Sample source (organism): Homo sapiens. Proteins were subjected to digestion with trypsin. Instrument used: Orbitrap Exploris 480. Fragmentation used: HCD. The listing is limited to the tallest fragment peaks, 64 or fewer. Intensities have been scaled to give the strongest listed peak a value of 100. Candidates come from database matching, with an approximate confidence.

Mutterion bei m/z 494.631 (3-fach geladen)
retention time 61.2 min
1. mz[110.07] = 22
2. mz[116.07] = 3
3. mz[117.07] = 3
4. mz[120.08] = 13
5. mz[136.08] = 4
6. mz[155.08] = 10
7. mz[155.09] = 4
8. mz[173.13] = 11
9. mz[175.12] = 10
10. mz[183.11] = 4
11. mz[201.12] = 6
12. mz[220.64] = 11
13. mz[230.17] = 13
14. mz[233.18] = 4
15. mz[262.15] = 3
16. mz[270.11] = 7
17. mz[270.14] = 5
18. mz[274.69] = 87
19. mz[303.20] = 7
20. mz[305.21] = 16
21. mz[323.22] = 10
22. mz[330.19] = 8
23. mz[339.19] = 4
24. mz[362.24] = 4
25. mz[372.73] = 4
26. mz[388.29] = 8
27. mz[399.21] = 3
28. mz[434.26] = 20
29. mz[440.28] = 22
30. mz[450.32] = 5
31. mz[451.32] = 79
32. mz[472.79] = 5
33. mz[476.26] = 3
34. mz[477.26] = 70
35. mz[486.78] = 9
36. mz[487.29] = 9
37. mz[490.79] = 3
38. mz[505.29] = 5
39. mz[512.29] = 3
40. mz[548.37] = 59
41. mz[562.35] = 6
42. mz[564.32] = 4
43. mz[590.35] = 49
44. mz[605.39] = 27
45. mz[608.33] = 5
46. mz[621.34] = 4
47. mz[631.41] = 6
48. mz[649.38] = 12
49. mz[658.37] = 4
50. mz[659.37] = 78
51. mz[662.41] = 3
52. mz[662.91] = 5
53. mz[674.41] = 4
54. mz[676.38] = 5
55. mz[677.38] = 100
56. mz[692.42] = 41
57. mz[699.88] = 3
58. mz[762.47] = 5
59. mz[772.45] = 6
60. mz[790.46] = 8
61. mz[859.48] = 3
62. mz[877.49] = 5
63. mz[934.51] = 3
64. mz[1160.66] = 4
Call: (tmtpro)-GDISISGPK(tmtpro)
Confidence: secure, 99%
Modified residues: a TMTpro tag on the N-terminus and a TMTpro tag on K9
Share of listed intensity explained: 72%
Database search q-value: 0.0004
Protein match: Neuroblast differentiation-associated protein AHNAK (AHNAK, Q09666)
Location: 655-663
Organism: Homo sapiens
Fragment ions:
- internal-GP, 155.08
- internal-IS-CO, 173.13
- internal-IS-H2O, 183.11
- internal-IS, 201.12
- y2²⁺, 274.69
- y3²⁺, 303.20
- whole tag, 305.21
- b1, 362.24
- y1, 451.32
- b2, 477.26
- y2, 548.37
- a3, 562.35
- b3, 590.35
- y3, 605.39
- a4, 649.38
- b4-H2O, 659.37
- y4-H2O, 674.41
- b4, 677.38
- y4, 692.42
- a5, 762.47
- b5-H2O, 772.45
- b5, 790.46
- b6-H2O, 859.48
- b6, 877.49
- b7, 934.51